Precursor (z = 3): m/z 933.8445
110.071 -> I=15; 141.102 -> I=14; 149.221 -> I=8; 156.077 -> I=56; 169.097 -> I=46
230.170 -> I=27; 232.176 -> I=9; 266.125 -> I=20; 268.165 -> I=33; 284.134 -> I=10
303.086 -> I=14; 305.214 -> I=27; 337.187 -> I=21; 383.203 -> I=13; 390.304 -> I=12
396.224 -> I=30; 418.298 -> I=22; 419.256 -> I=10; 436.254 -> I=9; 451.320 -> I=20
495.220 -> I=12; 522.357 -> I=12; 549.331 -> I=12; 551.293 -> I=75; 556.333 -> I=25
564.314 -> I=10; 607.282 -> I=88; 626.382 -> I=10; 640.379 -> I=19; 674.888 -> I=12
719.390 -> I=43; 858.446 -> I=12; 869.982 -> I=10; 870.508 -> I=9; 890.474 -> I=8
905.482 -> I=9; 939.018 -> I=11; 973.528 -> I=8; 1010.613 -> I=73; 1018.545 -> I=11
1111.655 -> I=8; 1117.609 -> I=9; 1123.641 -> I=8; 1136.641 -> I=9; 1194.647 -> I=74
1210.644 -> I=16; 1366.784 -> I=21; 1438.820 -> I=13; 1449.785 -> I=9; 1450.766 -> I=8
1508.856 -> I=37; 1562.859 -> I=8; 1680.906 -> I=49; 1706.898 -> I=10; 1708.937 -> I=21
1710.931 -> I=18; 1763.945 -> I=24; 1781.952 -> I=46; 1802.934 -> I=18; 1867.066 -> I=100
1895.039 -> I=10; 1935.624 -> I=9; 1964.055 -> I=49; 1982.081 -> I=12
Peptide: (tmtpro)-TK(tmtpro)GDTPASAAGDTLSVPAPAVQH 99%
PTMs: a TMTpro tag on the N-terminus and a TMTpro tag on K2
Molecular formula: C109[13C]14H201N29[15N]4O40
Intensity explained: 56%
Backbone bonds with an ion: 14 of 22
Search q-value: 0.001
Measured neutral mass: 2798.512 Da
Specificity: one end was not made by the enzyme
Fragment annotation:
110.071  imm. H
141.102  PA-CO internal
156.077  y1
169.097  PA internal
266.125  y2-H2O
268.165  VPA internal
284.134  y2
305.214  whole tag
337.187  PAPA internal
383.203  y3
396.224  PAVQ internal
436.254  PAPAV internal
551.293  y5
556.333  b5++
564.314  PAPAVQ internal
640.379  b7++
674.888  b8-H2O++
719.390  y7
905.482  y9
939.018  b14-H2O++
1010.613  b4
1111.655  b5
1366.784  b8
1508.856  b10
1680.906  b12
1763.945  b13-H2O
1781.952  b13
1895.039  b14
1964.055  b15-H2O
1982.081  b15

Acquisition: Sample from Mus musculus. Sample conditions: strain: C57BL/6J; genotype: wild type; mixed in run: ages 6, 15, 24 and 30 months. Digest: trypsin. Analysis was carried out on Orbitrap Fusion Lumos.